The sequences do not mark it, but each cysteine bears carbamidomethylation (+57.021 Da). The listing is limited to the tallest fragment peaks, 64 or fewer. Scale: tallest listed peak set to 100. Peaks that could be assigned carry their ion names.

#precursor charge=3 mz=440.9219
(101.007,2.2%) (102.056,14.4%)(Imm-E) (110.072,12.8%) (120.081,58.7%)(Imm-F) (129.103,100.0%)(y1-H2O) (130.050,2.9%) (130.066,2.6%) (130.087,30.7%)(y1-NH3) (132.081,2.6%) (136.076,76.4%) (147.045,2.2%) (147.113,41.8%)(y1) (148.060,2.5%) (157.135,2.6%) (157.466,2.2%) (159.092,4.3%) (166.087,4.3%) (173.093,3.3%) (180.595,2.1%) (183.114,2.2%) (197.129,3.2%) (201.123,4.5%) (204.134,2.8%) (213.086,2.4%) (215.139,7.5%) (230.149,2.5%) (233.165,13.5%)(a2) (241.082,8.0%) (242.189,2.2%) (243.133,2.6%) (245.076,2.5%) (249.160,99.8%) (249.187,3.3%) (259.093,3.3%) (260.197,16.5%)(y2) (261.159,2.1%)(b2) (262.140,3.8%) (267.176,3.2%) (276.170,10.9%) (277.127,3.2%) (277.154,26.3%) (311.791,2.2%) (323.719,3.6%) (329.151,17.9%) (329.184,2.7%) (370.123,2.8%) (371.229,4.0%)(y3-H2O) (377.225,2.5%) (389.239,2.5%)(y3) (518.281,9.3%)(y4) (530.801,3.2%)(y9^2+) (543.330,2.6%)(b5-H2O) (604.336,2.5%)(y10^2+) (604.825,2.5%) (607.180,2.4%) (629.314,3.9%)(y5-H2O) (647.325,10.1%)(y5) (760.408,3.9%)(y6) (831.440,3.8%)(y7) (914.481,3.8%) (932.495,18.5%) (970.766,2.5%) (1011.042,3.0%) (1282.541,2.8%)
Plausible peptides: {"LFKTALEEEIK": 0.70, "LFKTALQ(deam)EEIK": 0.20}
The fragments do not clearly separate these candidates.

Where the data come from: Sample from Homo sapiens. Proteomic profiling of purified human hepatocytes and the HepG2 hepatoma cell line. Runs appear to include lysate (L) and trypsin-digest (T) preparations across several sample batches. Experimental condition: method: Q Exactive, LC-MS/MS. enzyme=trypsin. The method of fragmentation was HCD.